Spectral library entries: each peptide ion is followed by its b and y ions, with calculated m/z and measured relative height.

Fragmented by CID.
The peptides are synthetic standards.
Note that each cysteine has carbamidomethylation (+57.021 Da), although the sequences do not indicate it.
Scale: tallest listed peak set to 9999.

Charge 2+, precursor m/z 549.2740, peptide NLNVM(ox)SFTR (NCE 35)
- 175.119 / 200 [y1]
- 228.134 / 2700 [b2]
- 276.167 / 600 [y2]
- 342.177 / 1000 [b3]
- 378.689 / 100 [y6++]
- 423.235 / 500 [y3]
- 435.711 / 900 [y7++]
- 441.246 / 1700 [b4]
- 492.253 / 1700 [y8++]
- 510.267 / 1800 [y4]
- 588.281 / 700 [b5]
- 657.302 / 4299 [y5]
- 675.313 / 200 [b6]
- 756.371 / 3300 [y6]
- 822.381 / 300 [b7]
- 870.414 / 9999 [y7]
- 923.429 / 200 [b8]

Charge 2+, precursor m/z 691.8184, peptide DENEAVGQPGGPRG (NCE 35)
- 329.193 / 300 [y3]
- 359.120 / 200 [b3]
- 386.215 / 400 [y4]
- 443.236 / 200 [y5]
- 488.162 / 700 [b4]
- 540.289 / 9999 [y6]
- 559.199 / 1400 [b5]
- 569.784 / 500 [y12++]
- 654.302 / 200 [b13++]
- 658.268 / 3899 [b6]
- 668.347 / 1100 [y7]
- 715.289 / 600 [b7]
- 725.369 / 7900 [y8]
- 824.437 / 2700 [y9]
- 843.348 / 5297 [b8]
- 895.474 / 1600 [y10]
- 997.422 / 300 [b10]
- 1024.517 / 300 [y11]
- 1054.444 / 300 [b11]

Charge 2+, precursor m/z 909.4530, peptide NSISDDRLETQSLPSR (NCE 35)
- 359.204 / 800 [y3]
- 472.288 / 400 [y4]
- 559.320 / 400 [y5]
- 593.831 / 3701 [y10++]
- 651.344 / 8900 [y11++]
- 687.378 / 300 [y6]
- 708.857 / 500 [y12++]
- 752.374 / 300 [y13++]
- 788.353 / 2500 [b7]
- 808.916 / 300 [y14++]
- 852.432 / 400 [y15++]
- 901.437 / 9999 [b8]
- 917.469 / 400 [y8]
- 1030.480 / 1999 [b9]
- 1186.654 / 100 [y10]
- 1259.586 / 200 [b11]
- 1346.618 / 200 [b12]
- 1459.702 / 900 [b13]

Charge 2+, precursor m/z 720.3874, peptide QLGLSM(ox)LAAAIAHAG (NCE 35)
- 242.150 / 800 [b2]
- 284.135 / 2600 [y3]
- 299.171 / 700 [b3]
- 355.172 / 4599 [y4]
- 412.255 / 1200 [b4]
- 468.257 / 8500 [y5]
- 471.247 / 300 [y10++]
- 499.287 / 700 [b5]
- 514.763 / 1000 [y11++]
- 539.294 / 8398 [y6]
- 571.305 / 600 [y12++]
- 599.816 / 1800 [y13++]
- 610.331 / 9398 [y7]
- 646.323 / 1300 [b6]
- 647.353 / 4199 [b13++]
- 656.358 / 1600 [y14++]
- 681.368 / 9701 [y8]
- 682.871 / 7900 [b14++]
- 759.407 / 1100 [b7]
- 794.452 / 5600 [y9]
- 830.444 / 1700 [b8]
- 901.481 / 1899 [b9]
- 941.487 / 4199 [y10]
- 972.518 / 3401 [b10]
- 1028.519 / 9999 [y11]
- 1085.602 / 2600 [b11]
- 1141.603 / 1000 [y12]
- 1156.639 / 1300 [b12]
- 1198.625 / 6601 [y13]

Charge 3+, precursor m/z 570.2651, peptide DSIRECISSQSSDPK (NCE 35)
- 203.066 / 200 [b2]
- 244.166 / 3999 [y2]
- 301.151 / 100 [b5++]
- 316.150 / 200 [b3]
- 331.161 / 300 [y6++]
- 359.193 / 500 [y3]
- 374.677 / 600 [y7++]
- 381.166 / 600 [b6++]
- 418.193 / 1899 [y8++]
- 437.708 / 3000 [b7++]
- 446.225 / 1200 [y4]
- 472.251 / 1500 [b4]
- 474.735 / 500 [y9++]
- 481.224 / 1600 [b8++]
- 524.740 / 700 [b9++]
- 533.257 / 2900 [y5]
- 554.751 / 1600 [y10++]
- 588.769 / 2199 [b10++]
- 601.294 / 900 [b5]
- 619.272 / 500 [y11++]
- 632.285 / 2199 [b11++]
- 661.315 / 1800 [y6]
- 675.801 / 900 [b12++]
- 697.322 / 1500 [y12++]
- 733.315 / 9999 [b13++]
- 748.347 / 3401 [y7]
- 753.865 / 1100 [y13++]
- 761.325 / 1800 [b6]
- 781.841 / 1200 [b14++]
- 797.380 / 400 [y14++]
- 835.379 / 3401 [y8]
- 874.409 / 2400 [b7]
- 948.463 / 200 [y9]
- 961.441 / 800 [b8]
- 1048.473 / 200 [b9]

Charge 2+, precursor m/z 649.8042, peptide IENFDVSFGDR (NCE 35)
- 243.134 / 2099 [b2]
- 290.146 / 300 [y2]
- 347.167 / 1700 [y3]
- 357.177 / 1300 [b3]
- 471.719 / 100 [y8++]
- 494.236 / 2500 [y4]
- 504.245 / 1300 [b4]
- 528.741 / 1200 [y9++]
- 581.268 / 9999 [y5]
- 593.262 / 500 [y10++]
- 619.272 / 1999 [b5]
- 680.336 / 3401 [y6]
- 718.341 / 2500 [b6]
- 795.363 / 6801 [y7]
- 805.373 / 800 [b7]
- 942.432 / 2900 [y8]
- 952.441 / 600 [b8]
- 1009.463 / 200 [b9]
- 1056.474 / 8197 [y9]
- 1124.490 / 400 [b10]
- 1185.517 / 500 [y10]

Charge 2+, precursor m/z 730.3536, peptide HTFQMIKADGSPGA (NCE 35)
- 239.114 / 800 [b2]
- 244.129 / 2700 [y3]
- 331.161 / 500 [y4]
- 386.182 / 300 [b3]
- 388.183 / 1300 [y5]
- 503.210 / 300 [y6]
- 514.241 / 1500 [b4]
- 536.766 / 200 [b9++]
- 574.247 / 600 [y7]
- 608.793 / 700 [b11++]
- 611.300 / 200 [y12++]
- 645.281 / 4099 [b5]
- 657.319 / 700 [b12++]
- 661.824 / 200 [y13++]
- 685.830 / 1500 [b13++]
- 702.342 / 2300 [y8]
- 758.365 / 9999 [b6]
- 815.426 / 1100 [y9]
- 886.460 / 700 [b7]
- 946.466 / 1100 [y10]
- 957.497 / 400 [b8]
- 1072.524 / 1700 [b9]
- 1074.525 / 800 [y11]
- 1129.546 / 400 [b10]
- 1216.578 / 5200 [b11]
- 1221.593 / 2800 [y12]
- 1322.641 / 900 [y13]

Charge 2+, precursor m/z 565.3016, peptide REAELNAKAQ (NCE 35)
- 218.114 / 1300 [y2]
- 286.151 / 100 [b2]
- 346.208 / 700 [y3]
- 357.188 / 400 [b3]
- 392.701 / 400 [b7++]
- 417.246 / 800 [y4]
- 456.749 / 1000 [b8++]
- 486.231 / 1400 [b4]
- 487.251 / 400 [y9++]
- 492.267 / 9999 [b9++]
- 531.289 / 300 [y5]
- 599.315 / 1400 [b5]
- 644.373 / 400 [y6]
- 713.358 / 1899 [b6]
- 784.395 / 5800 [b7]
- 912.490 / 3798 [b8]
- 973.495 / 100 [y9]
- 983.527 / 1000 [b9]